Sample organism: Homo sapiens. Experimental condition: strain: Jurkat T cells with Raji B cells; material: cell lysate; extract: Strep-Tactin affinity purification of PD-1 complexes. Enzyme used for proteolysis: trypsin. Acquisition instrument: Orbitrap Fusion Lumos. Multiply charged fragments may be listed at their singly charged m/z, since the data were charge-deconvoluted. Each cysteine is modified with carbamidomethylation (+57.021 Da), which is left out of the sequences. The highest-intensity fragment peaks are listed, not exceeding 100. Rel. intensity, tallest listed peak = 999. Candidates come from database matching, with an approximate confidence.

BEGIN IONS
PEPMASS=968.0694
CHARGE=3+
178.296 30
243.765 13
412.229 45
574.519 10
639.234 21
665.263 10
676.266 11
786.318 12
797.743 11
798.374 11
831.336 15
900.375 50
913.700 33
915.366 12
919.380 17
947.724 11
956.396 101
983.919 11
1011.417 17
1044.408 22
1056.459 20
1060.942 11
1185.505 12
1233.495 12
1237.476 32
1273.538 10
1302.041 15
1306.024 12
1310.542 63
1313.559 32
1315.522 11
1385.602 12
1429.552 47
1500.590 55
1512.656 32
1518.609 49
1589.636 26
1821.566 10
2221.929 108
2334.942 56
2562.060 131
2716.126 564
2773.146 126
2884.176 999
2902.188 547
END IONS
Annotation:
412.229	y3
798.374	y6
1056.459	y8
1185.505	y9
1313.559	y11
1429.552	b14-H2O
1500.590	b15-H2O
1512.656	y14
1518.609	b15
1589.636	b16
2562.060	y23
2716.126	y25
2773.146	y26
2902.188	precursor
Sequences that fit:
* EGPGPEDTVQDNLGAAGAEEEQEEHQK with a calcium ion in place of two protons (+37.947 Da) (unlocalised) - possible